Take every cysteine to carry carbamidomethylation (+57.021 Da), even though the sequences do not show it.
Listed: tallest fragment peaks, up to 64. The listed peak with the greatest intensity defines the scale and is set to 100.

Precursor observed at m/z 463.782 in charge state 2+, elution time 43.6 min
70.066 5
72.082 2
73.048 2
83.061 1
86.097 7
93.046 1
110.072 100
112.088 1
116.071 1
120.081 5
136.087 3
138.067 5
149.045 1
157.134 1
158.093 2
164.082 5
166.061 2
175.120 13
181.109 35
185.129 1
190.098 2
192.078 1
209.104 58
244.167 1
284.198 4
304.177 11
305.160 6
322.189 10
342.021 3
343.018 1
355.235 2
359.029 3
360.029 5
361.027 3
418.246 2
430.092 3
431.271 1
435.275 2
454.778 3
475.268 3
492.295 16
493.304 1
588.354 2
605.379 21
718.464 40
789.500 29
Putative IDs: {"HAILGLFR": "99%"}
Mods: none
Molecular formula: C44H71N13O9
Monoisotopic mass: 925.5498 Da
Share of listed intensity explained: 88%
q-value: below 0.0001
Organism: Gibberella zeae
Observed mass: 925.549 Da
Fragment assignments: L/I immonium at 86.097; H immonium at 110.072; R-NH3 immonium at 112.088; F immonium at 120.081; int. AI-CO at 157.134; y(1)-NH3 at 158.093; y(1) at 175.120; a(2) at 181.109; int. AI at 185.129; b(2) at 209.104; int. ILG at 284.198; b(3)-H2O at 304.177; y(2)-NH3 at 305.160; b(3) at 322.189; int. AILG at 355.235; y(3)-NH3 at 418.246; b(4) at 435.275; parent-H2O²⁺ at 454.778; y(4)-NH3 at 475.268; b(5) at 492.295; y(5)-NH3 at 588.354; b(6) at 605.379; y(6) at 718.464; y(7) at 789.500

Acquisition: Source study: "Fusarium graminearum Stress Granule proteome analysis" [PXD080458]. The origin of the sample is Fusarium graminearum. The sample: extract: stress granule-enriched fraction. Protein cleavage by trypsin. Tandem mass spectra were obtained on Q Exactive.